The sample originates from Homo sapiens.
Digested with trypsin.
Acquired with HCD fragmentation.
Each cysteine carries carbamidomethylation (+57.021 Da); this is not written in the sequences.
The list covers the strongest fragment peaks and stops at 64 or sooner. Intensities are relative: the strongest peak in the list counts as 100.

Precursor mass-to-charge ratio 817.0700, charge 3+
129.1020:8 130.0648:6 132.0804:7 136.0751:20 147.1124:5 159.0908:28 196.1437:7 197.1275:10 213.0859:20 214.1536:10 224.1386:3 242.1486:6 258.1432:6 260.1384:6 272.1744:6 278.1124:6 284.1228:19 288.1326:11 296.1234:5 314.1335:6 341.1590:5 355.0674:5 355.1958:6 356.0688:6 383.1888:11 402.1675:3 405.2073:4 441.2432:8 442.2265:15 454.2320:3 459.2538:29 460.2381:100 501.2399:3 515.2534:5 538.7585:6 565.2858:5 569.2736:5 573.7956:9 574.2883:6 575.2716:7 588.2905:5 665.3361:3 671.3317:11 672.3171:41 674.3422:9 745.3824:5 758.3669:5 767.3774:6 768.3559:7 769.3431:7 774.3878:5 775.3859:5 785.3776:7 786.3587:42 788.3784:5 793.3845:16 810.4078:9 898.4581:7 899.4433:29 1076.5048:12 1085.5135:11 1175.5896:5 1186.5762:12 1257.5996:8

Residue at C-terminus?
K (lysine).

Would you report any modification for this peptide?
Yes, namely deamidation on Q20.

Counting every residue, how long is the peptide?
The peptide has 21 residues.

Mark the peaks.
y1 +K 147.1124
y4 +PSQ[+0.9840] 460.2381
y5 +D 575.2716
y5(2+) 288.1326
y6 +P 672.3171
y7 +N 786.3587
y8 +L 899.4433
y9 +W 1085.5135
y10 +T 1186.5762
y11 +A 1257.5996
y20(3+) 774.3878
b2 +QL 242.1486
b3 +Y 405.2073
b6 +NKY 810.4078
b7(2+) +P 454.2320
y1-18 129.1020
y2-18 258.1432
y2-17(2+) 130.0648
y4-18 442.2265
y7-18 768.3559
y7-17 769.3431
b2-18 224.1386
b4-18 501.2399
b6-17 793.3845
b9-17 1076.5048
b9-17(2+) 538.7585
b10-17 1175.5896
b10-17(2+) 588.2905
b12-17(2+) 674.3422
b13-17(2+) 767.3774
a2 214.1536
PD internal 213.0859
YN internal 278.1124
PDA internal 284.1228
PSQ[+0.9840]-18 internal 296.1234
PSQ[+0.9840] internal 314.1335
PDAV internal 383.1888
imm(Y) 136.0751
imm(W) 159.0908

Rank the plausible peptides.
QLYNKYPDAVATWLNPDPSQ[+0.9840]K
Confidence: probable